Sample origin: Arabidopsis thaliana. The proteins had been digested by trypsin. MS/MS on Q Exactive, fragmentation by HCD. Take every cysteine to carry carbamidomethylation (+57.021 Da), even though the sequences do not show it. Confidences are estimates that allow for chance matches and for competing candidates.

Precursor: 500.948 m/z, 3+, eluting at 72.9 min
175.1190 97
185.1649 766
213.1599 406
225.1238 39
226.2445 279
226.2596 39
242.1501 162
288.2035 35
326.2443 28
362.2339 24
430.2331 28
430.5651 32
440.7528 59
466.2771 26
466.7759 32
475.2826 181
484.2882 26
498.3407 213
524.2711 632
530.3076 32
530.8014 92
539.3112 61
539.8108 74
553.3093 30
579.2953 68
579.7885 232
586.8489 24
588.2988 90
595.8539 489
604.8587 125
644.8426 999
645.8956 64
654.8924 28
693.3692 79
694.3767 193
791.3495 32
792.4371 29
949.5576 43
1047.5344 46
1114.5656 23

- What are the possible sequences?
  {"LVIQPERS(+79.97)PLLR": "99%"}

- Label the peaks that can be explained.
  175.1190: y1 +R, 288.2035: y2 +L, 498.3407: y4 +PL, 1047.5344: y8, 524.2711: y8^2+, 588.2988: y9^2+ +Q, 644.8426: y10^2+ +I, 430.2331: y10^3+, 694.3767: y11^2+ +V, 213.1599: b2 +LV, 326.2443: b3 +I, 362.2339: y6-98^2+, 949.5576: y8-98, 475.2826: y8-98^2+, 539.3112: y9-98^2+, 579.2953: y9-18^2+, 579.7885: y9-17^2+, 595.8539: y10-98^2+, 185.1649: a2, 242.1501: int IQ, 430.5651: y10^3+ 13C, 539.8108: y9-98^2+ 13C